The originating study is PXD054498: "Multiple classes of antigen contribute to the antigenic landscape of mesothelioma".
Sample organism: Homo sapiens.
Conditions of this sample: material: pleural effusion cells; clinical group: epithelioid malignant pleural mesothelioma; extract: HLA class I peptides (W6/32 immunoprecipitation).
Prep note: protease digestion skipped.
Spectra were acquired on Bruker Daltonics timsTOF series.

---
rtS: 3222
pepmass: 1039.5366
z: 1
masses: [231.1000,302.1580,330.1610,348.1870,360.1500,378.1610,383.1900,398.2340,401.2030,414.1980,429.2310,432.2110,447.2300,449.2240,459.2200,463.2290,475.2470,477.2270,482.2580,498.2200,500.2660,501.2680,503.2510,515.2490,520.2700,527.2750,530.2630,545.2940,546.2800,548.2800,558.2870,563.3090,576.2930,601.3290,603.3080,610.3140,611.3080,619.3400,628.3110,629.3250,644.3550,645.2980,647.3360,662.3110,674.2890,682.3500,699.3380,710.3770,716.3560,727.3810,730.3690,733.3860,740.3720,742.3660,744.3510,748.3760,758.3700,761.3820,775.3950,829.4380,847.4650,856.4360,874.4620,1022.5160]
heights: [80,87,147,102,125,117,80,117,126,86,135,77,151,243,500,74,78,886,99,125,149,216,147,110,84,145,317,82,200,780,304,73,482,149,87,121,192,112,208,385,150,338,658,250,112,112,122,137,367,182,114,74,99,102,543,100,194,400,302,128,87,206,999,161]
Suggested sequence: VFTEVANLF
Estimated confidence: 0.99
Alternative assignments: -
Elemental formula: C50H74N10O14 | Monoisotopic mass: 1038.5386 Da | Source protein: Paired amphipathic helix protein Sin3b (SIN3B, O75182) | Residues: 213-221 | Observed mass: 1038.529 Da | Order not fixed by the main ion series: V1-T3
Labelled peaks:
b8: 874.4620
b4: 477.2270
b6: 647.3360
b7-NH3: 744.3510
b4-H2O: 459.2200
b5: 576.2930
b7: 761.3820
b6-H2O: 629.3250
b5-H2O: 558.2870
y7-H2O: 775.3950
b8-H2O: 856.4360
y5-NH3: 546.2800
parent-NH3: 1022.5160
TEV internal: 330.1610
TEVA internal: 401.2030
FTE-H2O internal: 360.1500
FTE internal: 378.1610
VANL internal: 398.2340
a6: 619.3400
b3: 348.1870
EVAN internal: 414.1980
a7: 733.3860
y5: 563.3090